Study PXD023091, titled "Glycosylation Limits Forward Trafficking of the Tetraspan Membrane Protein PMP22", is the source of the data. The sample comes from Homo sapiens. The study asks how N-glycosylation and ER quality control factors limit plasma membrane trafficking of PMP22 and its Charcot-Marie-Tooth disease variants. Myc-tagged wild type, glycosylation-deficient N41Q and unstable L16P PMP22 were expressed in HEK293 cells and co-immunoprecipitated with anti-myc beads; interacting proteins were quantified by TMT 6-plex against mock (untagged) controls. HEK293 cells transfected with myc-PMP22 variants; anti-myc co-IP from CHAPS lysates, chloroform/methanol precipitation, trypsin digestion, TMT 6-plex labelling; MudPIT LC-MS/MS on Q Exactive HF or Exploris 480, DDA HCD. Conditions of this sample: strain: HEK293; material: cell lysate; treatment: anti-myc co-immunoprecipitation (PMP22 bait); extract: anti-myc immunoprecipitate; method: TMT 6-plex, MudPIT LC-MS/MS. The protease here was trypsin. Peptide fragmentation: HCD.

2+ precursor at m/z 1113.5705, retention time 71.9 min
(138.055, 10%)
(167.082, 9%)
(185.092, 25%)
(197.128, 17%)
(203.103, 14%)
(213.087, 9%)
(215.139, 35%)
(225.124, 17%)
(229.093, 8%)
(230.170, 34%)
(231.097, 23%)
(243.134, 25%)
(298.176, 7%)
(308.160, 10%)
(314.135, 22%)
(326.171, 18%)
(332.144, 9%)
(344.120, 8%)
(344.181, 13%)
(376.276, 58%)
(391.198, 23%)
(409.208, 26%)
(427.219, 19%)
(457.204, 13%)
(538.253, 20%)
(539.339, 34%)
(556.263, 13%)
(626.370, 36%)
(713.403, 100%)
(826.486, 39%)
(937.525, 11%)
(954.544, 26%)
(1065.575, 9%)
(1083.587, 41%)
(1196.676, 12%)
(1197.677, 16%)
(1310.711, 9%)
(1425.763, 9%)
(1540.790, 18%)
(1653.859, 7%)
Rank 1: ELTTEIDNNIEQISSYK(tmt)
Assignment confidence: 99%
Modified residues: a TMT 6/10/11-plex tag on K17
Chemical formula: C93[13C]4H157N22[15N]O36
Monoisotopic mass: 2225.1266 Da
Precursor error: -0.1 ppm
Bond coverage: 11 of 16
Organism: Homo sapiens
What each peak is:
185.092 → int(TT-H2O)
203.103 → int(TT)
213.087 → int(TE-H2O)
215.139 → a2
225.124 → b2-H2O
229.093 → int(NN)
230.170 → intact tag
231.097 → int(TE)
243.134 → b2
314.135 → int(TTE-H2O)
326.171 → b3-H2O
332.144 → int(TTE)
344.120 → int(DNN)
344.181 → b3
376.276 → y1
427.219 → b4-H2O
457.204 → int(IDNN)
539.339 → y2
556.263 → b5-H2O
626.370 → y3
713.403 → y4
826.486 → y5
937.525 → y6-NH3
954.544 → y6
1065.575 → y7-H2O
1083.587 → y7
1196.676 → y8
1197.677 → y8 iso1
1310.711 → y9